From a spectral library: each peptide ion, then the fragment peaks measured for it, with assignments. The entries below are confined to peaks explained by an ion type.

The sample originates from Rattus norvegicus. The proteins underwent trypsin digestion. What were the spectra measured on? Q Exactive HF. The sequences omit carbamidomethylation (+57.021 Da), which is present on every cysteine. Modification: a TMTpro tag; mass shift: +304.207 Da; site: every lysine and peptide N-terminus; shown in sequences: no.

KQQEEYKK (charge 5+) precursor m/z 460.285
136.08 65 imm(Y)
305.21 42 whole tag
451.32 61 y1
709.52 24 a1
737.52 100 b1
837.58 12 a2
848.55 5 b2-NH3
865.58 58 b2
883.62 33 y2
965.64 9 a3
993.63 29 b3
1046.69 36 y3
1094.68 7 a4
1105.65 4 b4-NH3
1122.68 17 b4
1157.71 6 y4-H2O
1175.73 25 y4
1234.69 5 b5-NH3
1251.72 10 b5
1304.77 5 y5
Confidence: high

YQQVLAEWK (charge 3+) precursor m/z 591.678
136.08 9 imm(Y)
157.13 3 int(LA-CO)
159.09 18 imm(W)
185.13 3 int(LA)
201.09 3 int(AE)
305.21 10 whole tag
440.28 6 a1
451.32 53 y1
468.28 26 b1
568.34 5 a2
596.34 50 b2
620.37 9 y2-NH3
637.40 35 y2
696.40 7 a3
724.40 100 b3
748.43 5 y3-H2O
766.44 15 y3
795.47 7 a4
823.46 52 b4
837.48 20 y4
936.55 8 b5
950.56 7 y5
1007.59 4 b6
1136.63 4 b7
Confidence: high

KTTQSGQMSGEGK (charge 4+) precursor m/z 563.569
117.07 3 int(SG-CO)
145.06 8 int(SG)
159.08 5 int(GE-CO)
169.06 3 int(GE-H2O)
186.09 4 int(GQ)
187.07 7 int(GE)
219.08 2 int(MS)
226.16 4 y1++
273.12 3 int(QSG)
274.10 3 int(SGE)
305.21 6 whole tag
451.32 13 y1
508.34 62 y2
619.37 6 y3-H2O
637.38 10 y3
676.40 4 y4-H2O
694.41 26 y4
737.52 6 b1
763.43 11 y5-H2O
781.44 21 y5
838.56 9 b2
912.48 4 y6
921.60 6 b3-H2O
939.61 18 b3
1039.68 7 a4
1049.66 4 b4-H2O
1067.67 40 b4
1136.69 5 b5-H2O
1137.68 3 b5-NH3
1154.70 28 b5
1183.73 2 a6
1193.71 11 b6-H2O
1211.72 41 b6
1311.79 34 a7
1321.77 6 b7-H2O
1339.78 100 b7
1442.83 4 a8
1470.82 13 b8
1539.84 4 b9-H2O
1557.85 6 b9
1596.86 4 b10-H2O
1614.88 4 b10
Confidence: high

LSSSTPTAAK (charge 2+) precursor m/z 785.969
305.21 22 whole tag
390.30 16 a1
418.30 47 b1
451.32 46 y1
505.33 19 b2
522.36 23 y2
564.37 3 a3
592.36 10 b3
593.40 17 y3
651.40 4 a4
661.39 7 b4-H2O
679.40 26 b4
694.44 7 y4
752.45 15 a5
762.43 18 b5-H2O
773.48 3 y5-H2O
780.44 55 b5
791.49 100 y5
892.54 16 y6
978.55 7 b7
1021.58 4 a8
1031.57 4 b8-H2O
1049.58 18 b8
1066.61 13 y8
1153.64 35 y9
Confidence: high

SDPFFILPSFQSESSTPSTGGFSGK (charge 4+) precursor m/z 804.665
120.08 89 imm(F)
157.10 3 int(PS-CO)
167.08 5 int(PS-H2O)
185.09 6 int(PS)
216.10 3 int(QS)
276.13 3 int(FQ)
305.21 3 whole tag
314.15 4 int(PSF-H2O)
332.16 3 int(PSF)
363.16 4 int(SFQ)
451.32 13 y1
460.22 11 int(PSFQ)
507.27 27 b2
508.34 32 y2
547.25 6 int(PSFQS)
595.37 43 y3
604.33 16 b3
676.29 5 int(PSFQSE)
723.40 4 a4
742.44 10 y4
751.40 76 b4
799.46 11 y5
856.49 18 y6
870.47 11 a5
898.46 100 b5
957.53 7 y7
983.56 4 a6
1011.55 53 b6
1037.51 3 y18-H2O++
1044.57 6 y8
1124.63 36 b7
1141.62 54 y9
1242.67 6 y10
1329.70 3 y11
1416.73 4 y12
Confidence: high